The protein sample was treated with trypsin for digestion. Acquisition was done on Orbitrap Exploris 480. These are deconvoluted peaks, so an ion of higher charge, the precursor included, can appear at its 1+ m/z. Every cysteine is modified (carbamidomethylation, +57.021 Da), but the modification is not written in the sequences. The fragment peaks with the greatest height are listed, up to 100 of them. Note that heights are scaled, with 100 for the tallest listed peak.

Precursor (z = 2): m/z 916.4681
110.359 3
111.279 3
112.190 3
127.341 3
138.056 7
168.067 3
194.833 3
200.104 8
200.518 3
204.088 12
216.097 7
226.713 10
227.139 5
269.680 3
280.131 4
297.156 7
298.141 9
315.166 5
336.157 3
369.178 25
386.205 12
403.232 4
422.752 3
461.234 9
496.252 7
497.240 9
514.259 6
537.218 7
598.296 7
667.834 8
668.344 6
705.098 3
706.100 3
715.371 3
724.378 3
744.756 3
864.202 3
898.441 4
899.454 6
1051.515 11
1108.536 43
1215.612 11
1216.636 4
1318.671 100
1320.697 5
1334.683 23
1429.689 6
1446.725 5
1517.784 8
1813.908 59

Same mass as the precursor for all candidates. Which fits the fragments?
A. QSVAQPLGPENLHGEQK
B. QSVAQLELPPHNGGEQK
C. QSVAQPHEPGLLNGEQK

QSVAQPLGPENLHGEQK, listed as A. Matches among the b and y ions: 11 for A, 8 for B and 8 for C.

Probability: 0.99
Identified fragments: {"y4+": 461.234, "y5+": 598.296, "y9+": 1051.515, "y10+": 1108.536, "y12+": 1318.671, "y13+": 1446.725, "y14+": 1517.784, "b2+": 216.097, "b3+": 315.166, "b4+": 386.205, "b5+": 514.259, "y13-NH3+": 1429.689, "b3-H2O+": 297.156, "b3-NH3+": 298.141, "b4-NH3+": 369.178, "b5-H2O+": 496.252, "b5-NH3+": 497.240, "b12-H2O+": 1216.636, "int AQ": 200.104}